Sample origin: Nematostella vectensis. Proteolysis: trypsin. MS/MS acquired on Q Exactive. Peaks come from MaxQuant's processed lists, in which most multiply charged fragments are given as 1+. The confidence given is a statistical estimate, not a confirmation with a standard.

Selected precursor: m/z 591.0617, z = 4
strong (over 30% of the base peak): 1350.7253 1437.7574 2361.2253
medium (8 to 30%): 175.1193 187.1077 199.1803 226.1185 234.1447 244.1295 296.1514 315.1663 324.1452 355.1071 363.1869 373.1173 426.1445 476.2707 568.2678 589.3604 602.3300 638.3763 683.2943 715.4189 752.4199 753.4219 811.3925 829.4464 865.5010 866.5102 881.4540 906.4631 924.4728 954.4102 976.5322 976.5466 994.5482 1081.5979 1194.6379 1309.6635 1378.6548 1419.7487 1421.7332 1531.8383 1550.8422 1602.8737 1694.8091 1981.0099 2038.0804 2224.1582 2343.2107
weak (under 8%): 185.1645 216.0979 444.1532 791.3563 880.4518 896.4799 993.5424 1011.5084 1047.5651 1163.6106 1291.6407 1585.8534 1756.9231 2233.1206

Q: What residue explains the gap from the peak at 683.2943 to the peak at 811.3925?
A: The gap is 128.0982, which matches lysine (K), residue mass 128.0950.

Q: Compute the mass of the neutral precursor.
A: 2360.218 Da; that is (m/z − 1.00728) times 4.

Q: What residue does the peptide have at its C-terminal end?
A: K, that is, lysine.

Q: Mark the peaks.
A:
y9: 976.5322
y10 +A: 1047.5651
y11 +F: 1194.6379
y13 +GV: 1350.7253
y14 +S: 1437.7574
y15 +L: 1550.8422
y19: 2038.0804
y20 +W: 2224.1582
b2 +HW: 324.1452
b4 +ML: 568.2678
b5 +D: 683.2943
b6 +K: 811.3925
b7 +L: 924.4728
b8 +S: 1011.5084
b18: 1981.0099
y14-H2O: 1419.7487
b7-H2O: 906.4631
a2: 296.1514
a7: 896.4799
precursor: 2361.2253
int SGV-H2O: 226.1185
int SGV: 244.1295

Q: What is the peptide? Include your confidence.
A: HWMLDKLSGVFAPRPSTGPHK
Assignment confidence: almost certain, 99%

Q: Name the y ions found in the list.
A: y9, y10, y11, y13, y14, y15, y19 and y20.

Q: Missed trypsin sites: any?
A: Missed cleavages: 1; C-terminal to K6.

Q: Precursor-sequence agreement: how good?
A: From the calculated m/z, 591.0626, an error of -1.5 ppm follows.